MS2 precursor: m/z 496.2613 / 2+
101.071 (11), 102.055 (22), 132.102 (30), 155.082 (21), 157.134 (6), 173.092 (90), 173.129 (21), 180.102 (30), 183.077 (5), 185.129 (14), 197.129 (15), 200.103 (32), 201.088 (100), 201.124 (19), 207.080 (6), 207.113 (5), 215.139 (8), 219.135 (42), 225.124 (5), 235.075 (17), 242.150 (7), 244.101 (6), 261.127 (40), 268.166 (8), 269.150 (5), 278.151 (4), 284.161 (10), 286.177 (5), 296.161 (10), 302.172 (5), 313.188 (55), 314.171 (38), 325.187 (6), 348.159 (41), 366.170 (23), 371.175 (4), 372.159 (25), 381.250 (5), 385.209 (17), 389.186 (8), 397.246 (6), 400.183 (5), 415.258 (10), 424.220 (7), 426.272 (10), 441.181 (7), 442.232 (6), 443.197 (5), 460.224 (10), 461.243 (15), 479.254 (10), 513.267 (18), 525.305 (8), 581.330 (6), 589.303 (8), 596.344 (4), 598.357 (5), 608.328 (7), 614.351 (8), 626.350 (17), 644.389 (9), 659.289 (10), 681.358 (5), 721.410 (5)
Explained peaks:
mz,ion
101.071,imm. Q
102.055,imm. E
132.102,y1
157.134,IA-CO internal
173.092,a2
183.077,b2-H2O
185.129,IA internal
200.103,AQ internal
201.088,b2
201.124,y2-H2O
207.080,M(ox)S-CO internal
219.135,y2
235.075,M(ox)S internal
242.150,QL internal
261.127,LM(ox) internal
286.177,a3
296.161,b3-H2O
302.172,y3-CH4SO
313.188,IAQ internal
314.171,b3
348.159,y3-H2O
366.170,y3
385.209,b4
389.186,QLM(ox) internal
415.258,y4-CH4SO
426.272,IAQL internal
442.232,EIAQ internal
460.224,AQLM(ox) internal
461.243,y4-H2O
479.254,y4
513.267,b5
589.303,y5-H2O
598.357,a6
614.351,y6-CH4SO
626.350,b6
Interpretation: AEIAQLM(ox)SL, probability 0.99
Mods: oxidation on M7
Explained intensity: 74%
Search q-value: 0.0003
Neutral mass: 990.508 Da

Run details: Species: Homo sapiens. Which protease was used? None; the peptides were measured undigested. Mass spectrometer used: Orbitrap Fusion.